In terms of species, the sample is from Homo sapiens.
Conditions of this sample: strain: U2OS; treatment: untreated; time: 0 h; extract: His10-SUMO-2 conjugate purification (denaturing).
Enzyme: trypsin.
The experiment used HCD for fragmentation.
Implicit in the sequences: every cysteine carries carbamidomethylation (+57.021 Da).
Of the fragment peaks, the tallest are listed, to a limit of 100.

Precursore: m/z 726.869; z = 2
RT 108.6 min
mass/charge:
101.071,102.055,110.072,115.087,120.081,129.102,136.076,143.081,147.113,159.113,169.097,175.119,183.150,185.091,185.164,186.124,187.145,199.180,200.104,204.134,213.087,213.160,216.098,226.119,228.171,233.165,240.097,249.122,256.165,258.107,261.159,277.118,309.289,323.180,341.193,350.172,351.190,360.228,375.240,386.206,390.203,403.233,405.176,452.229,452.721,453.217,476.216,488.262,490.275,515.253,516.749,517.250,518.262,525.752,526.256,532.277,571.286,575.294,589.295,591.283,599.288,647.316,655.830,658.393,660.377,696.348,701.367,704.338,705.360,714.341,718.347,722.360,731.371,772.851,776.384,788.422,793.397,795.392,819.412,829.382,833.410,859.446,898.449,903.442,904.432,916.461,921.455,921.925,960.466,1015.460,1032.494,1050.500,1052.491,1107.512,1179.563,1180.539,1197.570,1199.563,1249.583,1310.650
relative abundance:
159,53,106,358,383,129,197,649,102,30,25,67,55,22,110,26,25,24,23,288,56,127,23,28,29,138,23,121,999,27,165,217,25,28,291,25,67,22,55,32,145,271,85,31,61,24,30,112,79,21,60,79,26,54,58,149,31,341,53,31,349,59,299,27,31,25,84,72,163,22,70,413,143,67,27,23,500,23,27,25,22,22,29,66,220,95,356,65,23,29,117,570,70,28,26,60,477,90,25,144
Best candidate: (+43.01)-VLFEQAFSFHGK
Confidence in the match: 99%
Mods: carbamylation on the N-terminus
Elemental formula: C69H97N17O18
Bond coverage: 11 of 11
Neutral mass: 1451.723 Da
Explained peaks:
imm Q: 101.071
imm E: 102.055
imm H: 110.072
a(1): 115.087
imm F: 120.081
y(1)-H2O: 129.102
b(1): 143.081
y(1): 147.113
y(2)-H2O: 186.124
internal QA: 200.104
y(2): 204.134
a(2): 228.171
internal LF-CO: 233.165
internal EQ-H2O: 240.097
internal FE-CO: 249.122
b(2): 256.165
internal EQ: 258.107
internal LF: 261.159
internal FE: 277.118
y(3)-H2O: 323.180
y(3): 341.193
a(3): 375.240
internal LFE: 390.203
b(3): 403.233
internal FEQ: 405.176
y(8)-H2O 2+: 452.229
y(8)-NH3 2+: 452.721
internal FEQA: 476.216
y(4): 488.262
y(9)-H2O 2+: 516.749
internal LFEQ: 518.262
y(9) 2+: 525.752
y(9) 2+ 13C: 526.256
b(4): 532.277
y(5): 575.294
y(10) 2+: 599.288
y(11)-NH3 2+: 647.316
y(11) 2+: 655.830
b(6)-NH3: 714.341
parent-NH3 2+: 718.347
y(6): 722.360
b(6): 731.371
y(7): 793.397
y(8)-H2O: 903.442
y(8)-NH3: 904.432
y(8): 921.455
y(9)-H2O: 1032.494
y(9): 1050.500
y(10)-H2O: 1179.563
y(10)-NH3: 1180.539
y(10): 1197.570
y(11): 1310.650